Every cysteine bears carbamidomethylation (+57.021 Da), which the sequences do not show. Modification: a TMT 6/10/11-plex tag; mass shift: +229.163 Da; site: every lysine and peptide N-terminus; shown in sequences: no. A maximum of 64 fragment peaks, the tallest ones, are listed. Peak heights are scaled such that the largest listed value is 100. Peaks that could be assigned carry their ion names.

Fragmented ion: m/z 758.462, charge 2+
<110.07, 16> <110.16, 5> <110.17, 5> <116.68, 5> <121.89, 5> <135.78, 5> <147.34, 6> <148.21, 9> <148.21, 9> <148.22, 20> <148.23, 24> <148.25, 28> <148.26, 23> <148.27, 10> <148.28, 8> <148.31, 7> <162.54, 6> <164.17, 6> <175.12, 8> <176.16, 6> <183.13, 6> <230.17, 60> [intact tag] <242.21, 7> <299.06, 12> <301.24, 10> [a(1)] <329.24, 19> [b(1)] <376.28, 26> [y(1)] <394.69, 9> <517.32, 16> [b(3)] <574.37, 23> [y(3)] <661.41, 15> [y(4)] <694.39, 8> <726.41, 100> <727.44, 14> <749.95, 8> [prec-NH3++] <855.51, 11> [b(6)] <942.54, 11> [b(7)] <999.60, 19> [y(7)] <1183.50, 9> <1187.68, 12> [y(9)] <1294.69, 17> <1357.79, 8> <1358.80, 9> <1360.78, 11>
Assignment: VTSPLQSPTK
Probability correct: 99%
Other possibilities: none found
Modified residues: only the fixed ones | Molecular formula: C62[13C]8H120N14[15N]2O20 | Theoretical neutral mass: 1514.9074 Da | Bond coverage: 5 of 9 | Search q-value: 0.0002 | Protein: Pleckstrin homology domain containing A7 (PLEKHA5, A0ABI7XND1) | Protein positions: 948-957 | Neutral mass: 1514.909 Da | Order not fixed by the main ion series: T2-S3, P4-Q6, P8-T9

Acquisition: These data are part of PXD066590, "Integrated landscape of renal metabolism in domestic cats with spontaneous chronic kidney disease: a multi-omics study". Taxon: Felis catus. Proteins were subjected to digestion with trypsin. The mass spectrometer used for acquisition was Orbitrap Fusion Lumos.